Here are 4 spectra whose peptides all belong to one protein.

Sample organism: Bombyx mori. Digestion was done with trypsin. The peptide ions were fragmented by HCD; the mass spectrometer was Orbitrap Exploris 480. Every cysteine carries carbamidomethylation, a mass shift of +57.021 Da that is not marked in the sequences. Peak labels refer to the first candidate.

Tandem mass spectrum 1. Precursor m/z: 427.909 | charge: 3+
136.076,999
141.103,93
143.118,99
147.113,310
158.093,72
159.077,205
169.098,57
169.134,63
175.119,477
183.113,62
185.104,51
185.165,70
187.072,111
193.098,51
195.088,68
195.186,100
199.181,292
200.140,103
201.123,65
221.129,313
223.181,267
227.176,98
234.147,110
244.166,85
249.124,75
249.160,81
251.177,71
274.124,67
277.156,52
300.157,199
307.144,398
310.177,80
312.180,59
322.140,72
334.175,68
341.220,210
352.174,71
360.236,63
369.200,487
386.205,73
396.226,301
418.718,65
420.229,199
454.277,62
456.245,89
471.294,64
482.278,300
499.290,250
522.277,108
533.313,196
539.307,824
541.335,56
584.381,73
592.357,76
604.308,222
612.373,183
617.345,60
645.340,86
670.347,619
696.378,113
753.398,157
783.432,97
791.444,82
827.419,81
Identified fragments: 158.093 y1-NH3, 175.119 y1, 183.113 b2-NH3, 185.104 y3²⁺, 200.140 b2, 300.157 internal GEL, 312.180 y2, 352.174 y3-NH3, 369.200 y3, 386.205 b4, 471.294 a5, 499.290 b5, 522.277 y5-NH3, 539.307 y5, 584.381 a6, 612.373 b6, 670.347 y6, 783.432 y7
Leading candidate: AKGELIMGIGHR (prob. 0.99)
Probably mixed in: TGYLICK, 2+, precursor 427.72. Ions: 147.113 y1, 159.077 b2, 307.144 y2, 322.140 b3, 420.229 y3, 533.313 y4, 696.378 y5, 753.398 y6

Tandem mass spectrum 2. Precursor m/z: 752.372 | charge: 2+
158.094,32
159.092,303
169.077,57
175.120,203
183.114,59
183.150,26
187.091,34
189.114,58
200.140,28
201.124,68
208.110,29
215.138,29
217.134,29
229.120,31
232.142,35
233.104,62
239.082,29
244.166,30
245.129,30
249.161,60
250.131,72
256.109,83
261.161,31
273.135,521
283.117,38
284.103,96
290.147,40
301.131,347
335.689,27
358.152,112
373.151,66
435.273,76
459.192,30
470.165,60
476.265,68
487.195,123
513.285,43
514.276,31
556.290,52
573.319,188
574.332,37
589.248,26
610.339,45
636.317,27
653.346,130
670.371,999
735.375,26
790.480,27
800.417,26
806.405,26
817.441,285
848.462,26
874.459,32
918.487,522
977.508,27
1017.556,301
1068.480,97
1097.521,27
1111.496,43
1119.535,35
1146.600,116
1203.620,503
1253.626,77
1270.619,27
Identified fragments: 158.094 y1-NH3, 159.092 W immonium, 175.120 y1, 183.114 internal VT-H2O, 201.124 internal VT, 217.134 internal FP-CO, 229.120 internal EV, 232.142 y2, 245.129 internal FP, 273.135 a2, 283.117 b2-H2O, 284.103 b2-NH3, 301.131 b2, 335.689 y6²⁺, 358.152 b3, 373.151 internal WGE, 470.165 b4-NH3, 476.265 y4, 487.195 b4, 556.290 y5-NH3, 573.319 y5, 653.346 y6-NH3, 670.371 y6, 800.417 y7-NH3, 817.441 y7, 918.487 y8, 1017.556 y9, 1146.600 y10, 1203.620 y11
Leading candidate: NWGEVTFPPPFGR (prob. 0.99)

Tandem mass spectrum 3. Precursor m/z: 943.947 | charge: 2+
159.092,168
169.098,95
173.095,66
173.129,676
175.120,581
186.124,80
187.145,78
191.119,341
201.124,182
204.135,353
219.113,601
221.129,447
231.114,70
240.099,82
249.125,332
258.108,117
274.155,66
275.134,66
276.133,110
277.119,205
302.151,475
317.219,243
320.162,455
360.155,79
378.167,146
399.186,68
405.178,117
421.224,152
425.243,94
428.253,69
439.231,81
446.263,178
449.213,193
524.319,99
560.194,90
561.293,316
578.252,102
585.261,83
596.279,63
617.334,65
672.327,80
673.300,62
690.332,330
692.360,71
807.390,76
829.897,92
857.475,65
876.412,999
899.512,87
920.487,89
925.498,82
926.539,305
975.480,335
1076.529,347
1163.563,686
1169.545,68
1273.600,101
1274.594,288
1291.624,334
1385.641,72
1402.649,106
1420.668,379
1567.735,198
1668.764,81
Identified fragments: 159.092 W immonium, 173.129 internal TV-CO, 186.124 y2-H2O, 191.119 a2, 201.124 internal TV, 204.135 y2, 219.113 b2, 221.129 internal TF-CO, 231.114 internal TF-H2O, 240.099 internal EQ-H2O, 249.125 internal TF, 258.108 internal EQ, 277.119 internal FE, 302.151 b3-H2O, 317.219 y3, 320.162 b3, 360.155 internal TFE-H2O, 378.167 internal TFE, 405.178 internal FEQ, 428.253 y4-H2O, 446.263 y4, 561.293 y5, 596.279 b5, 672.327 y6-H2O, 673.300 y6-NH3, 690.332 y6, 876.412 y7, 975.480 y8, 1076.529 y9, 1163.563 y10, 1273.600 y11-H2O, 1274.594 y11-NH3, 1291.624 y11, 1402.649 y12-H2O, 1420.668 y12, 1567.735 y13
Leading candidate: FATFEQSTVWEDELGK (prob. 0.99)

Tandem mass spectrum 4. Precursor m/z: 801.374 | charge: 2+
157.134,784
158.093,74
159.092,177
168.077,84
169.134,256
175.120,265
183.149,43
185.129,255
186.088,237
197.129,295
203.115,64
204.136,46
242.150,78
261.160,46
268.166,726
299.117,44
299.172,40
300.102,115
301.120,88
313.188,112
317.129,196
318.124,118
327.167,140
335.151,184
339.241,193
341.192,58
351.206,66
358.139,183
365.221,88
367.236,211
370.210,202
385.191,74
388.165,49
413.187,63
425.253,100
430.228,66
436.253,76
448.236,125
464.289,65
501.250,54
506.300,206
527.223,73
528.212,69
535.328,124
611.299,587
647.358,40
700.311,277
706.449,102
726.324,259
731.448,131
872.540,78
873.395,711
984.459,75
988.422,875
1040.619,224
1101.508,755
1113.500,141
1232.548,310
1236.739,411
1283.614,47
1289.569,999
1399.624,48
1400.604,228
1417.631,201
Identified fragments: 157.134 a2, 158.093 y1-NH3, 175.120 y1, 185.129 b2, 186.088 internal QG, 242.150 internal IQ, 299.172 internal IQG, 313.188 b3, 317.129 internal QGM, 318.124 y2-NH3, 335.151 y2, 370.210 b4, 430.228 y3-H2O, 448.236 y3, 501.250 b5, 611.299 y4, 700.311 y11-H2O²⁺, 726.324 y5, 873.395 y6, 988.422 y7, 1101.508 y8, 1232.548 y9, 1289.569 y10, 1399.624 y11-H2O, 1400.604 y11-NH3, 1417.631 y11
Leading candidate: AIQGMLDFDYICR (prob. 0.99)

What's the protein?
ATP-citrate synthase (A0A8R2R5N8).

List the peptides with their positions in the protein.
FATFEQSTVWEDELGK (30-45), NWGEVTFPPPFGR (232-244), AIQGMLDFDYICR (497-509), AKGELIMGIGHR (954-965).

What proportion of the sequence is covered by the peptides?
Covered residues: 54/1087 (5%).